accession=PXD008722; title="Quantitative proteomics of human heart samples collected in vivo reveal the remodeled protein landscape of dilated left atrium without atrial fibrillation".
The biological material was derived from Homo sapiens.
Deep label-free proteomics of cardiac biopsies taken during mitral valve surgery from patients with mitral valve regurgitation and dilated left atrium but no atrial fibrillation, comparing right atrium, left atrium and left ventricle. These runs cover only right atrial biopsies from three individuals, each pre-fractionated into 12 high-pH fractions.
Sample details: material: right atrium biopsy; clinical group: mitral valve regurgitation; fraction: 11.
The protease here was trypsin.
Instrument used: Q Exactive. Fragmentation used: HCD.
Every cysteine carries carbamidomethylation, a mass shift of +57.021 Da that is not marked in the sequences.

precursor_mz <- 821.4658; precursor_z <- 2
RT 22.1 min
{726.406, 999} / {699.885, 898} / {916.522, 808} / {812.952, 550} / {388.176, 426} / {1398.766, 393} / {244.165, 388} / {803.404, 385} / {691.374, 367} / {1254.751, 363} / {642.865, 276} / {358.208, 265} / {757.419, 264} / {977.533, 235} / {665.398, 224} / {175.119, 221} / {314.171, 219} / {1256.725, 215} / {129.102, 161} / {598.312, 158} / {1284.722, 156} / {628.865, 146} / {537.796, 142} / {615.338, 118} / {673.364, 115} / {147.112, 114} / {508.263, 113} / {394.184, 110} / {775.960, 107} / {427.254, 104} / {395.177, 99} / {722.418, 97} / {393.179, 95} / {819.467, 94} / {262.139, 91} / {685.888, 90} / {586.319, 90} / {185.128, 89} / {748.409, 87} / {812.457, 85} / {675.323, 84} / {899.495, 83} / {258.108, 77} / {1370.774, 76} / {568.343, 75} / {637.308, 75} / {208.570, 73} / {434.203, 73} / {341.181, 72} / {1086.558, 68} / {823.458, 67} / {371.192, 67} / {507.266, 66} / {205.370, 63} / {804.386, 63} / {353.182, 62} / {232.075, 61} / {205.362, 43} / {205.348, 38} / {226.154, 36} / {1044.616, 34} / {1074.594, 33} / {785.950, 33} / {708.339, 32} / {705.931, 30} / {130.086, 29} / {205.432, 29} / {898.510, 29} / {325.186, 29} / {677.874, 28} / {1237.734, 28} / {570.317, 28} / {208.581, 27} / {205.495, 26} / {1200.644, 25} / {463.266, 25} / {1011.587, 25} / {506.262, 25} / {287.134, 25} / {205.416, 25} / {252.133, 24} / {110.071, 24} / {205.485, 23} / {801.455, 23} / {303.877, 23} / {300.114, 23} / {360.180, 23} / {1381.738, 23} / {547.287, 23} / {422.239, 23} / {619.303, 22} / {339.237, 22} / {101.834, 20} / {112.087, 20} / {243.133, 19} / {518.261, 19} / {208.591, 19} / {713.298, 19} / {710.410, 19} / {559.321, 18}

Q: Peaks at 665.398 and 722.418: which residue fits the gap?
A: The spacing comes out at 57.020. That corresponds to glycine (G), residue mass 57.021.

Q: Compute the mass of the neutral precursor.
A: In daltons, 1640.917, from (m/z − 1.00728) × 2.

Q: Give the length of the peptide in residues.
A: Residues: 15.

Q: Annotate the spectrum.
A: y_1+ at 147.11 | y_2+ at 244.17 | y_3+ at 358.21 | y_5+ at 568.34 | y_6+ at 665.40 | y_7+ at 722.42 | y_8+ at 819.47 | y_9+ at 916.52 | y_10+ at 1044.62 | y_12+ at 1254.75 | y_13++ at 705.93 | y_14++ at 785.95 | b_2+ at 232.08 | b_3+ at 388.18 | b_5+ at 598.31 | b_6+ at 726.41 | b_7+ at 823.46 | b_9+ at 977.53 | b_10+ at 1074.59 | b_10++ at 537.80 | b_11++ at 586.32 | b_12+ at 1284.72 | b_12++ at 642.87 | b_13+ at 1398.77 | b_13++ at 699.89 | b_14++ at 748.41 | y_1-H2O+ at 129.10 | y_1-NH3+ at 130.09 | y_2-H2O+ at 226.15 | y_3-NH3+ at 341.18 | y_9-NH3+ at 899.50 | y_12-NH3+ at 1237.73 | b_13-NH3+ at 1381.74 | b_13-NH3++ at 691.37 | a_3+ at 360.18 | a_5+ at 570.32 | a_12+ at 1256.73 | a_13+ at 1370.77 | parent-H2O++ at 812.46 | parent-NH3++ at 812.95 | PPG internal at 252.13 | PIN internal at 325.19 | PIK internal at 339.24 | PPIN internal at 422.24 | PPGPPI internal at 559.32 | R-NH3 immonium at 112.09

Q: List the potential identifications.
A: ACRPIKPPGPPINPK (0.99)

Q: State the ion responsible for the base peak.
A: That's b_6+ at m/z 726.406, in other words the first 6 residues (ACRPIK), charge 1+.